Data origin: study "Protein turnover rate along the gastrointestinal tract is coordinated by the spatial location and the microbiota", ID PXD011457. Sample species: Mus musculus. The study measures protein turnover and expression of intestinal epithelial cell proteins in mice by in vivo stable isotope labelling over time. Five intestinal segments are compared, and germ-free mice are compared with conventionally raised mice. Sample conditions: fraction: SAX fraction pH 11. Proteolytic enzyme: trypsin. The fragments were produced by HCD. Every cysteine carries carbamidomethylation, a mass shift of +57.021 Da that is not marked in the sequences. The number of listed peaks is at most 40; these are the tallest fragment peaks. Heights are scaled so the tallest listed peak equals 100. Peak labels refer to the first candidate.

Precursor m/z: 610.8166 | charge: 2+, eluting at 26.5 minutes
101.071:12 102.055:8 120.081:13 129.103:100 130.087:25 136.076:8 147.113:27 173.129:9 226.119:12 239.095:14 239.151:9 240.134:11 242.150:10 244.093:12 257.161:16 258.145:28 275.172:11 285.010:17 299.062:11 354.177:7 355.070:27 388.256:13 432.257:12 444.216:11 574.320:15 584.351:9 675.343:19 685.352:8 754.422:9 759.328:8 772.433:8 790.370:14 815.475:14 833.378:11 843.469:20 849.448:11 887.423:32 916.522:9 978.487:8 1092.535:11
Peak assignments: 101.071 [immonium Q], 102.055 [immonium E], 120.081 [immonium F], 129.103 [y1-H2O], 130.087 [y1-NH3], 147.113 [y1], 226.119 [b2-NH3], 257.161 [y2-H2O], 258.145 [y2-NH3], 275.172 [y2], 354.177 [b3-H2O], 388.256 [y3], 574.320 [y5], 685.352 [y6-NH3], 833.378 [b7], 849.448 [y7], 978.487 [y8], 1092.535 [y9]
Proposed sequence: KNEFQGELQK (0.99)
Mass error: -0.9 ppm; Bonds covered: 7 of 9; Protein's organism: Mus musculus; Precursor neutral mass: 1219.619 Da; Stretches of unproven order: F4-Q5, G6-E7